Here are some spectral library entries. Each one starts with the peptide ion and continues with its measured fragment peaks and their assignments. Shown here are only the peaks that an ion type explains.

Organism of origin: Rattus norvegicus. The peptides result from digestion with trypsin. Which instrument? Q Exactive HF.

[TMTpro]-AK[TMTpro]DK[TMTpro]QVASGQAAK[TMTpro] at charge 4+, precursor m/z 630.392
MZ 305.214 INT 10 <cleaved tag>
MZ 451.320 INT 24 <y(1)>
MZ 522.357 INT 20 <y(2)>
MZ 593.395 INT 17 <y(3)>
MZ 865.508 INT 15 <y(6)>
MZ 923.580 INT 14 <b(3)>
MZ 936.543 INT 15 <y(7)>
MZ 1483.941 INT 13 <b(5)>
MZ 1583.011 INT 14 <b(6)>
MZ 1595.970 INT 10 <y(10)>
MZ 1654.046 INT 12 <b(7)>
MZ 1741.076 INT 10 <b(8)>
MZ 1798.102 INT 9 <b(9)>
MZ 1898.164 INT 11 <a(10)>
MZ 1926.159 INT 26 <b(10)>
MZ 1997.196 INT 18 <b(11)>
MZ 2518.548 INT 100 <prec>
Chance of being right: 0.99

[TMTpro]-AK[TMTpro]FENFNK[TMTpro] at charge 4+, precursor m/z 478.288
MZ 120.081 INT 100 <imm(F)>
MZ 305.214 INT 23 <cleaved tag>
MZ 376.251 INT 8 <b(1)>
MZ 451.320 INT 42 <y(1)>
MZ 548.336 INT 11 <y(2)-17>
MZ 565.363 INT 17 <y(2)>
MZ 780.558 INT 6 <a(2)>
MZ 808.553 INT 47 <b(2)>
MZ 927.626 INT 15 <a(3)>
MZ 955.622 INT 27 <b(3)>
MZ 1056.669 INT 6 <a(4)>
MZ 1084.664 INT 26 <b(4)>
MZ 1170.716 INT 10 <a(5)>
MZ 1198.710 INT 38 <b(5)>
MZ 1345.777 INT 3 <b(6)>
Chance of being right: 0.99

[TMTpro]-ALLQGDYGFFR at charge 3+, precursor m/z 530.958
MZ 120.081 INT 19 <imm(F)>
MZ 136.076 INT 29 <imm(Y)>
MZ 158.092 INT 4 <y(1)-17>
MZ 175.119 INT 14 <y(1)>
MZ 305.161 INT 8 <y(2)-17>
MZ 305.214 INT 7 <cleaved tag>
MZ 322.187 INT 5 <y(2)>
MZ 348.257 INT 7 <a(1)>
MZ 376.251 INT 50 <b(1)>
MZ 461.341 INT 9 <a(2)>
MZ 469.256 INT 6 <y(3)>
MZ 489.335 INT 100 <b(2)>
MZ 509.250 INT 2 <y(4)-17>
MZ 526.277 INT 31 <y(4)>
MZ 574.425 INT 5 <a(3)>
MZ 602.420 INT 35 <b(3)>
MZ 672.314 INT 3 <y(5)-17>
MZ 689.340 INT 49 <y(5)>
MZ 730.479 INT 3 <b(4)>
MZ 804.367 INT 10 <y(6)>
MZ 861.388 INT 43 <y(7)>
MZ 902.527 INT 5 <b(6)>
MZ 971.437 INT 8 <y(8)-18>
MZ 972.421 INT 18 <y(8)-17>
MZ 989.448 INT 12 <y(8)>
Chance of being right: 0.99

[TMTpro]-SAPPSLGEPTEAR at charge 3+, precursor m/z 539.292
MZ 175.119 INT 19 <y(1)>
MZ 246.156 INT 15 <y(2)>
MZ 305.214 INT 24 <cleaved tag>
MZ 392.246 INT 24 <b(1)>
MZ 435.288 INT 9 <a(2)>
MZ 445.273 INT 8 <b(2)-18>
MZ 463.284 INT 100 <b(2)>
MZ 476.246 INT 8 <y(4)>
MZ 556.272 INT 8 <y(5)-17>
MZ 573.299 INT 57 <y(5)>
MZ 726.409 INT 21 <b(5)-18>
MZ 744.421 INT 19 <b(5)>
MZ 759.363 INT 41 <y(7)>
MZ 872.448 INT 8 <y(8)>
MZ 959.479 INT 12 <y(9)>
MZ 1056.532 INT 10 <y(10)>
Chance of being right: 0.99